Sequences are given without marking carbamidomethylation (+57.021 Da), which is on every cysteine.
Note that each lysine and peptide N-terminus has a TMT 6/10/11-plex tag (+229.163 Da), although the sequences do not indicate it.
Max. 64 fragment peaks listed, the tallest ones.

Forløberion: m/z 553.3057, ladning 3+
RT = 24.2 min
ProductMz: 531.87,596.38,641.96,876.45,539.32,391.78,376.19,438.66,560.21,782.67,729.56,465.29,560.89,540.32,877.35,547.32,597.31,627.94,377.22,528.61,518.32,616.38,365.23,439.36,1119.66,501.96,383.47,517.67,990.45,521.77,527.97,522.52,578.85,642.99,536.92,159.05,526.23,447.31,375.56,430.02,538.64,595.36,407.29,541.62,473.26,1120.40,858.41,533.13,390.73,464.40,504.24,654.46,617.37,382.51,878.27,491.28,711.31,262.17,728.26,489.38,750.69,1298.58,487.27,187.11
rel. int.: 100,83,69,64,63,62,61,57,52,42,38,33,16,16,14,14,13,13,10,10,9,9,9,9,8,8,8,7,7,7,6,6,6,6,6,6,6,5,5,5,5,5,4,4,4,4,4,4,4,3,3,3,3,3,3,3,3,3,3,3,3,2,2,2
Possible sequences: {"TVGEIM(ox)WGYK": "99%"}
Modified residues: oxidation on M6 | Elemental formula: C71[13C]8H122N14[15N]2O20S | Calculated mass: 1656.8951 Da | Error: +0.1 ppm | Share of listed intensity explained: 80% | Cleavages seen: 7 of 9 | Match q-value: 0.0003 | Protein's organism: Homo sapiens | Precursor neutral mass: 1656.895 Da
Assignments: y(1) = 376.19, y(2) = 539.32, y(3) = 596.38, y(4) = 782.67, y(4)++ = 391.78, y(5)++ = 465.29, y(6)++ = 521.77, b(3) = 487.27, b(4) = 616.38, b(5) = 729.56, b(5)++ = 365.23, b(6) = 876.45, b(6)++ = 438.66, b(7)++ = 531.87, b(8) = 1119.66, b(8)++ = 560.21, b(9)++ = 641.96, precursor-H2O+++ = 547.32, immonium W = 159.05, y(1) iso1 = 377.22, y(2) iso1 = 540.32, y(3) iso1 = 597.31, b(4) iso1 = 617.37, b(6) iso1 = 877.35

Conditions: The sample was taken from Homo sapiens. Sample details: material: cell line lysate. The protein sample was treated with trypsin for digestion. These are CID spectra acquired on Orbitrap Fusion. Fragments were measured at unit resolution, so match them within 0.5 m/z.